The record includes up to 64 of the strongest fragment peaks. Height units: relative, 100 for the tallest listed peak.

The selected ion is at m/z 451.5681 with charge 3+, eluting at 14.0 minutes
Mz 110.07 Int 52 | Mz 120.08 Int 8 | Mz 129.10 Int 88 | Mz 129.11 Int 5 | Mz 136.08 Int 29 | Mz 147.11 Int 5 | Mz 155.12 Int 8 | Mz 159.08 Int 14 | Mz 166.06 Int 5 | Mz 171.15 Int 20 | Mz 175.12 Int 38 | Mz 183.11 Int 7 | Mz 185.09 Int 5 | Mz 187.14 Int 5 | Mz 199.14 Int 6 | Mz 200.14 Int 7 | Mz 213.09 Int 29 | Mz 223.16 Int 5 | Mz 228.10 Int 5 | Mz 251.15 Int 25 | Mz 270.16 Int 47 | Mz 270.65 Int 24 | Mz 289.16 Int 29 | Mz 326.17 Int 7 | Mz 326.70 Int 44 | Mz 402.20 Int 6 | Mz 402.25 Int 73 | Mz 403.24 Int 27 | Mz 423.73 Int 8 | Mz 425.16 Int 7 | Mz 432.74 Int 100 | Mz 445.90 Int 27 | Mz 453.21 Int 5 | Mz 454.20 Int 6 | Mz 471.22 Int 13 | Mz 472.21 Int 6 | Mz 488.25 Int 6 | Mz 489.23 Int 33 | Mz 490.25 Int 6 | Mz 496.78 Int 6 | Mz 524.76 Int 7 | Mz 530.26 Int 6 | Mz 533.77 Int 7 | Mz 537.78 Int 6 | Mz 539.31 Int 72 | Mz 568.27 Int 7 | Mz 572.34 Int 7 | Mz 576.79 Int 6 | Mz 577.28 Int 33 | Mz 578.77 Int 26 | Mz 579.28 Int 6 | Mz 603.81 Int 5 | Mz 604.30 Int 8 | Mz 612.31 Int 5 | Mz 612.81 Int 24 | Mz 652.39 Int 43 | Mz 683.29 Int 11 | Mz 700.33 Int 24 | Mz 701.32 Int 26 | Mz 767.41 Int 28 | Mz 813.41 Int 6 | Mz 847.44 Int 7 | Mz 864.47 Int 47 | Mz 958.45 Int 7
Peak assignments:
y1 +R 175.12
y2 +N 289.16
y3 +L 402.25
y4 +H 539.31
y4^2 270.16
y5 +L 652.39
y5^2 326.70
y6 +D 767.41
y7 +P 864.47
y7^2 432.74
y8^2 +N[+0.9840] 490.25
y9^2 +S 533.77
y10^2 +S 577.28
y11^2 +A 612.81
b2 +KA 200.14
b5 +SSN[+0.9840] 489.23
b7 +PD 701.32
y7-17 847.44
y7-18^2 423.73
y9-18^2 524.76
y11-18^2 603.81
b2-17 183.11
b5-18 471.22
b5-17 472.21
b6-18 568.27
b7-18 683.29
precursor-17^3 445.90
int. AS 159.08
int. N[+0.9840]P-28 185.09
int. N[+0.9840]P 213.09
int. LH-28 223.16
int. LH 251.15
int. PDL 326.17
Imm-H 110.07
Interpretation: KASSN[+0.9840]PDLHLNR
Reliability: near certain
Calculated mass: 1351.6844 Da
Source protein: Tetratricopeptide repeat protein 5 (TTC5, Q8N0Z6)
Residues: 219-230
Measured neutral mass: 1351.682 Da

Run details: Sample origin: Homo sapiens. The protein sample was treated with trypsin for digestion. The data were collected using HCD fragmentation.